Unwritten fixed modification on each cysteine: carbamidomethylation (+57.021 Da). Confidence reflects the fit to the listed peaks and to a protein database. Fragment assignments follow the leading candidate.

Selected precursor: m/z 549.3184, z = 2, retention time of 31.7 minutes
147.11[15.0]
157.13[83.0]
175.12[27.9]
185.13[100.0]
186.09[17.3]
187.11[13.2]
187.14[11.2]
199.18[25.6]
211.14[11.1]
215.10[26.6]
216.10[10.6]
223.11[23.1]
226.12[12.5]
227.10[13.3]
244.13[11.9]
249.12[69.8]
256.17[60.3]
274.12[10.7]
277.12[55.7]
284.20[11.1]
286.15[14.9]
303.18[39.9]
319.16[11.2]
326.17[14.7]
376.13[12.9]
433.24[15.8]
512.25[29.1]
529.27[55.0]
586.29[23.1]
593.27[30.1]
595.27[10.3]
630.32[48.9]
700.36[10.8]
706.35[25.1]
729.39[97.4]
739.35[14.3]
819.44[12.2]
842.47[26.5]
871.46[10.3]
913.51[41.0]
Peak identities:
157.13 → a2+
175.12 → y1+
185.13 → b2+
227.10 → internal PE
256.17 → b3+
284.20 → internal AIV
303.18 → y2+
512.25 → y4-NH3+
529.27 → y4+
630.32 → y5+
729.39 → y6+
842.47 → y7+
913.51 → y8+
Call: ALAIVTPEQR
Assignment confidence: 0.99
PTMs: none
Molecular formula: C48H84N14O15
Calculated monoisotopic mass: 1096.6241 Da
Error: -1.6 ppm
Share of listed intensity explained: 55%
Bonds covered: 7 of 9
Observed mass: 1096.622 Da
Cleavage: one end was not made by the enzyme
Order not shown by the fragments: A1-L2, P7-E8

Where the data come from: Species sampled: Madurella mycetomatis. Recorded for this sample: strain: MM55; material: mycelia; treatment: iron limitation; time: 7 days; medium: iron-deplete yeast nitrogen base with glucose and glutamine, pH 6.5; extract: SDS lysate, FASP tryptic digest. Digested with trypsin. Spectra from Q Exactive, fragmentation method HCD.